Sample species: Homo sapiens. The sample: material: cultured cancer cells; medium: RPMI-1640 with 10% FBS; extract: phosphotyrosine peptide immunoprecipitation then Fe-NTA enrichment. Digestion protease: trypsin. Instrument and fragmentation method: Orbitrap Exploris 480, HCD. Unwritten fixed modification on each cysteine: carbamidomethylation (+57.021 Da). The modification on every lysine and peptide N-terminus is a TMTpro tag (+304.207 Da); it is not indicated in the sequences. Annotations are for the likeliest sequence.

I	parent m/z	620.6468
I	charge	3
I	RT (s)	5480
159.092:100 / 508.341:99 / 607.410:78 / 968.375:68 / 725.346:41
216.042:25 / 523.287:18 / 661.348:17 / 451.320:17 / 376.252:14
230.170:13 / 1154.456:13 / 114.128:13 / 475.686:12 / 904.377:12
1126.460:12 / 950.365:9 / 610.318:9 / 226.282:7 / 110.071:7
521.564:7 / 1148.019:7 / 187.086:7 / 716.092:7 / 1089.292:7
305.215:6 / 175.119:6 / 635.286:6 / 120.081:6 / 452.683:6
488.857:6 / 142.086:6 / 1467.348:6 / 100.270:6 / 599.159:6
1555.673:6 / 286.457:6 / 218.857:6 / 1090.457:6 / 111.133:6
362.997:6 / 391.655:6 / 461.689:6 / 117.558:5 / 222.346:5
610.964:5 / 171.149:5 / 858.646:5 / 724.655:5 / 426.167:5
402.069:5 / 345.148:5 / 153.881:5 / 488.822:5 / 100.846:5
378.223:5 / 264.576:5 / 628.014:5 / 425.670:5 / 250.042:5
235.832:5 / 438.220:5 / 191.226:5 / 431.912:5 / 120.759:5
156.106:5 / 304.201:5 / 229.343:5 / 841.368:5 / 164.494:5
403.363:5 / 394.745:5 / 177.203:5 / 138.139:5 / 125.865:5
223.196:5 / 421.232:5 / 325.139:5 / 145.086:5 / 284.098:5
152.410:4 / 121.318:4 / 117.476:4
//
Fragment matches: 159.092 is Imm-W, 508.341 is y2, 607.410 is y3, 968.375 is b5, 725.346 is b4, 216.042 is Imm-Y(ph), 523.287 is b2, 661.348 is b4-CH4SO, 451.320 is y1, 376.252 is b1, 1154.456 is b6, 904.377 is b5-CH4SO, 1126.460 is a6, 950.365 is b5-H2O, 610.318 is b3, 305.215 is tag ion, 1090.457 is b6-CH4SO
Likeliest peptide: AM(ox)SDY(ph)WVVGK
Confidence: 99%
PTMs: oxidation on M2 and phosphorylation on Y5
Molecular formula: C69[13C]14H129N14[15N]4O25PS
Calculated mass: 1858.9186 Da
Error: +0.0 ppm
Explained intensity: 59%
Bonds covered: 9 of 9
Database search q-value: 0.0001
Organism: Homo sapiens
Residues the ladder does not order: none